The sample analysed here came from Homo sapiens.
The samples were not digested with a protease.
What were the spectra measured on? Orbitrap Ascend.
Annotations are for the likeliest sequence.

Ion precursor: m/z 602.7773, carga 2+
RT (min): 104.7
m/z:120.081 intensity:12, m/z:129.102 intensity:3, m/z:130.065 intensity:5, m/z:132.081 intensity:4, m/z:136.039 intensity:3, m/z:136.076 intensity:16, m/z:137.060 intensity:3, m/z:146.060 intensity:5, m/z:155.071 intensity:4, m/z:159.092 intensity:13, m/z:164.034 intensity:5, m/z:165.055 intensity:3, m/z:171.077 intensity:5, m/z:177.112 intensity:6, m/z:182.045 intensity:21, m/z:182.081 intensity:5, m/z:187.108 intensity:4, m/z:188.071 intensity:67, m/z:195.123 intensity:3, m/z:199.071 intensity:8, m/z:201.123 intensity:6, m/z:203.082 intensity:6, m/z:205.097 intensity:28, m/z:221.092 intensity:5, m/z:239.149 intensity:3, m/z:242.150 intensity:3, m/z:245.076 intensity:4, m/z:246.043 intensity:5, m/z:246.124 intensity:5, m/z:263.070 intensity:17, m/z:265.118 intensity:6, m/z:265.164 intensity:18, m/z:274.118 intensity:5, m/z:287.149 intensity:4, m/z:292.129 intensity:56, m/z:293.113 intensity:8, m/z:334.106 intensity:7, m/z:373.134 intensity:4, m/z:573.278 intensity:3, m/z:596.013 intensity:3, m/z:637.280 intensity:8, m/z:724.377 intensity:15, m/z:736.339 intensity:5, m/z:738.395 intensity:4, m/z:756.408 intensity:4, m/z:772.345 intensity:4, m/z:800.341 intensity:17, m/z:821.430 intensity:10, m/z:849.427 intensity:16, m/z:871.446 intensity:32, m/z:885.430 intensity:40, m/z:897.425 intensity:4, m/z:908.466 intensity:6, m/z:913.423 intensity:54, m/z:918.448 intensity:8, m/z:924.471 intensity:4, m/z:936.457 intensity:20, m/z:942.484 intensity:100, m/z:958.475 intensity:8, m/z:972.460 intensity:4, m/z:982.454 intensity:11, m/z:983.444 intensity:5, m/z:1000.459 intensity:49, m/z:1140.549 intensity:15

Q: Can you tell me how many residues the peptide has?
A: Number of residues: 9.

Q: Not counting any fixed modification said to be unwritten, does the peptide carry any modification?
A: Yes. The peptide carries the following: oxidation on M2.

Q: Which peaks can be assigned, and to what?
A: y1 205.097 | y2 292.129 | y5 724.377 | y6 871.446 | y7 942.484 | b2 263.070 | b3 334.106 | b5 637.280 | b6 800.341 | b7 913.423 | b8 1000.459 | y2-H2O 274.118 | y7-H2O 924.471 | b2-CH4SO 199.071 | b5-CH4SO 573.278 | b6-CH4SO 736.339 | b7-CH4SO 849.427 | b8-CH4SO 936.457 | b8-H2O 982.454 | a6 772.345 | a7 885.430 | a8 972.460 | internal LS 201.123 | immonium F 120.081 | immonium Y 136.076 | immonium W 159.092

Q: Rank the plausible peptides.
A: DM[Oxidation]AFRYLSW 0.99

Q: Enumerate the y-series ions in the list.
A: y1, y2, y5, y6 and y7.

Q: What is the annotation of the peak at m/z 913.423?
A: That's b7 at m/z 913.423, in other words the first 7 residues (DMAFRYL), charge 1+.